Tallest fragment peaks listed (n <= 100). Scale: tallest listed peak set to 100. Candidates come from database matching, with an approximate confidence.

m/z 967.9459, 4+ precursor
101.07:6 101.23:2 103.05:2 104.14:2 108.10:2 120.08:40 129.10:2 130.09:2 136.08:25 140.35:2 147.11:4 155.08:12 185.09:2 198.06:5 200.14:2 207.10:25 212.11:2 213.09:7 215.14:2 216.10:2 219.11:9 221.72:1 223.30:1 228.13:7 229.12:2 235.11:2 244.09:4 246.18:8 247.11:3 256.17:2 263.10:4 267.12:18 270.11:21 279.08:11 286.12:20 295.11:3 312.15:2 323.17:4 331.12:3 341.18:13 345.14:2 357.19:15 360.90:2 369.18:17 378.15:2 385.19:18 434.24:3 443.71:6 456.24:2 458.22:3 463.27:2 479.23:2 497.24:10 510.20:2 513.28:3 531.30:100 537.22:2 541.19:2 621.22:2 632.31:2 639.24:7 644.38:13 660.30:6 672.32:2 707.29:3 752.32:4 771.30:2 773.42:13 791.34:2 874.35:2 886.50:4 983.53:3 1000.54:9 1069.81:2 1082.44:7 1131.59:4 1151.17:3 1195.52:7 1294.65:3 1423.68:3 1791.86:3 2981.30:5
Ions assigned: 147.11 y1, 246.18 y2, 434.24 y4, 531.30 y5, 644.38 y6, 773.42 y7, 886.50 y8, 1000.54 y9, 1131.59 y10, 1294.65 y11, 295.11 b2, 510.20 b4, 639.24 b5, 752.32 b6, 1082.44 b9, 1195.52 b10, 129.10 y1-H2O, 130.09 y1-NH3, 983.53 y9-NH3, 378.15 b3-H2O, 621.22 b5-H2O, 267.12 a2, 155.08 int PG, 185.09 int PD-CO, 200.14 int NL-CO, 213.09 int PD, 216.10 int TN, 219.11 int M[Oxidation]V-CO, 228.13 int NL, 229.12 int ID, 235.11 int DF-CO, 244.09 int NE, 247.11 int M[Oxidation]V, 263.10 int DF, 270.11 int PDG, 279.08 int MM[Oxidation], 286.12 int PGM, 312.15 int VPD, 331.12 int SEN, 345.14 int TNE, 369.18 int VPDG, 385.19 int PGMV, 456.24 int NLID, 497.24 int PDGVQ, 660.30 int PDGVQY, 101.07 imm(Q), 120.08 imm(F), 136.08 imm(Y)
Call: MYTNELSENLIDFMMM[Oxidation]VPDGVQYMNLEIPGMVK
Certainty: doubtful
Next best: MYTNELSENLIDFMM[Oxidation]MVPDGVQYMNLEIPGMVK, doubtful; MYTNELSENLIDFM[Oxidation]MMVPDGVQYMNLEIPGMVK, doubtful
Positional isomers that this scan does not fully resolve.

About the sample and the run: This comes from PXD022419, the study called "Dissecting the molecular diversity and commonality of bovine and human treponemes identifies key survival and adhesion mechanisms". Recorded for this sample: material: cell pellet. Protease: trypsin. The mass spectrometer used for acquisition was Q Exactive.